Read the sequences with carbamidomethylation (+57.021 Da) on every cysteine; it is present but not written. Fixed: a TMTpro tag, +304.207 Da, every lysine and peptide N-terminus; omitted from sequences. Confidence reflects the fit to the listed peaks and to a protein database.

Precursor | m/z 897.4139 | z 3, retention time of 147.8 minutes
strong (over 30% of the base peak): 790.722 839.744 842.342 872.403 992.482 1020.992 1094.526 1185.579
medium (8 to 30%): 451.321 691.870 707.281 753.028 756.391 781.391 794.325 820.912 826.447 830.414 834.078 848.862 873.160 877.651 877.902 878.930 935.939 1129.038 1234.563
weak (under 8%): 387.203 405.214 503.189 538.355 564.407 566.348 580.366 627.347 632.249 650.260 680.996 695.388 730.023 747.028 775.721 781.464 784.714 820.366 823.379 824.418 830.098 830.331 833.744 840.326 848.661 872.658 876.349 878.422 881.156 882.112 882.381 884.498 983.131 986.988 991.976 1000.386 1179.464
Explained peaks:
| m/z | ion |
|---|---|
| 992.482 | b11++ |
| 1185.579 | b15-H3PO4++ |
| 1094.526 | b13++ |
| 1020.992 | b12++ |
| 935.939 | b10++ |
| 1129.038 | b14-H3PO4++ |
| 707.281 | y6 |
| 1234.563 | b15++ |
| 820.912 | b8++ |
| 756.391 | b7++ |
| 878.930 | b9++ isotope |
| 691.870 | b6++ |
| 878.422 | b9++ |
| 1179.464 | y10 |
| 405.214 | y4-H3PO4 |
| 820.366 | y7 |
| 503.189 | y4 |
| 627.347 | b5++ |
| 650.260 | y5 |
| 632.249 | y5-H2O |
Call: KEEEEEEEDDLGFS(+79.97)LFG
Reliability: 99%
Chemical formula: C102[13C]14H175N20[15N]4O46P | Theoretical neutral mass: 2689.2181 Da | Share of listed intensity explained: 40% | Backbone bonds with an ion: 10 of 16 | From protein: Large ribosomal subunit protein P2 (MAL3P3.19, O00806) | Position in protein: 96-112 | Residues whose order the peaks leave open: K1-E5, S14-L15, F16-G17

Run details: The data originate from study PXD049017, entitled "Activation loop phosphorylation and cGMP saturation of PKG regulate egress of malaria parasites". Species of origin: Plasmodium falciparum 3D7. Sample conditions: strain: 3D7; material: schizonts; treatment: compound 2 for 2 h then washout for 15 min; extract: phosphopeptides (SMOAC TiO2 and Fe-NTA), high pH reversed-phase fraction; tmt mix: PKG-GFP control, pkg T695A and pkg T695E lines (rapamycin treated), 3 biological x 2 technical replicates; fraction: 4. The sample was digested using trypsin. Instrument and fragmentation method: Orbitrap Eclipse, CID.